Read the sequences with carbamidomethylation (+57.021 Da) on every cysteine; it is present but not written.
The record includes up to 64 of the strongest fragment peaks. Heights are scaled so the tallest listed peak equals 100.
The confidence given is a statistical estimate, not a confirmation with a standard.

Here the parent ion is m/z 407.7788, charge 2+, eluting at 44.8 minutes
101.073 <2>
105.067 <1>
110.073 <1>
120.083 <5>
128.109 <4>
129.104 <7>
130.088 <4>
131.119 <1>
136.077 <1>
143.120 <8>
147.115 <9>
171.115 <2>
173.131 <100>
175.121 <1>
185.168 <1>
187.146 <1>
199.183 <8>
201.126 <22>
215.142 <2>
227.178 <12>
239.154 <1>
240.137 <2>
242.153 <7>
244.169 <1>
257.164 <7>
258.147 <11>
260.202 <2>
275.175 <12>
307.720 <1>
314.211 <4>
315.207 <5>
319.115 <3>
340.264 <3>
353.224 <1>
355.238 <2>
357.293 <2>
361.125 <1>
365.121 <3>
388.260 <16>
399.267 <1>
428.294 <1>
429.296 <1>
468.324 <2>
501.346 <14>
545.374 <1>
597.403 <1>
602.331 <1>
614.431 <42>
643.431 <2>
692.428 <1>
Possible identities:
1. SILLIQK [fair]
Neutral mass: 813.543 Da
Assigned peaks: a_2 173.13; y_5 614.43; b_2 201.13; y_3 388.26; y_4 501.35; int. IL 227.18; y_2 275.18; y_2-NH3 258.15; y_1 147.12; int. IL-CO 199.18; y_1-H2O 129.10; int. IQ 242.15; y_2-H2O 257.16; y_1-NH3 130.09; b_3 314.21; int. ILL 340.26; int. LIQ 355.24; int. LLIQ 468.32; imm. Q 101.07; y_5-NH3 597.40; y_5 2+ 307.72; prec-NH3 2+ 399.27

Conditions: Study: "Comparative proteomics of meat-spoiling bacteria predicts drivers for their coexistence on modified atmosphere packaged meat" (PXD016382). Sample conditions: material: bacterial cells; medium: meat simulation medium; time: exponential growth phase. Enzymatic digestion was performed using trypsin. The instrument was Q Exactive HF-X, and the fragmentation method was HCD.